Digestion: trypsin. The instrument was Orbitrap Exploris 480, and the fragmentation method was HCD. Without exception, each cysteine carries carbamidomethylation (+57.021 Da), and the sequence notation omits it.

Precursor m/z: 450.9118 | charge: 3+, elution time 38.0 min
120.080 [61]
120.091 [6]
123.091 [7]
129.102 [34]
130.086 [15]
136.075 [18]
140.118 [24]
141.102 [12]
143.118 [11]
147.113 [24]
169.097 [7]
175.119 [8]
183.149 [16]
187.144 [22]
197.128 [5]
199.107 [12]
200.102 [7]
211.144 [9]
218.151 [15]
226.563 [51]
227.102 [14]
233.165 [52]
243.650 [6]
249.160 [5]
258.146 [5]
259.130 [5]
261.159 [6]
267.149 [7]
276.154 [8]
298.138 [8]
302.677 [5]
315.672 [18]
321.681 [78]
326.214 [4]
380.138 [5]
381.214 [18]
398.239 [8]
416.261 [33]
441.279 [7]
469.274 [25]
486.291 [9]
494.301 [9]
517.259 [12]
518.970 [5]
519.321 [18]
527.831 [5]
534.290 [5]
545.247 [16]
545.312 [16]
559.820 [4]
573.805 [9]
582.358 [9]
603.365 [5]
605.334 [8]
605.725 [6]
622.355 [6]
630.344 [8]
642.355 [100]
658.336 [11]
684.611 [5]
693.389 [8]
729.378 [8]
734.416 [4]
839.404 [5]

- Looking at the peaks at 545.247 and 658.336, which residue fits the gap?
  For a gap of 113.089, the match is leucine or isoleucine (L/I), with residue mass 113.084.

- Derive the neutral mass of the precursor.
  Taking the proton mass 1.00728 off the m/z and then multiplying by 3 gives 1349.714 Da.

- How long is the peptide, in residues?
  11 residues long.

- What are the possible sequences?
  IRDCLAQLYAK
Probability correct: 99%

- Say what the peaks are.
  129.102: y1-H2O
130.086: y1-NH3
136.075: imm(Y)
147.113: y1
218.151: y2
381.214: y3
494.301: y4
517.259: a4
545.247: b4
605.334: y5-NH3
622.355: y5
630.344: a5
658.336: b5
693.389: y6
729.378: b6
839.404: b7-H2O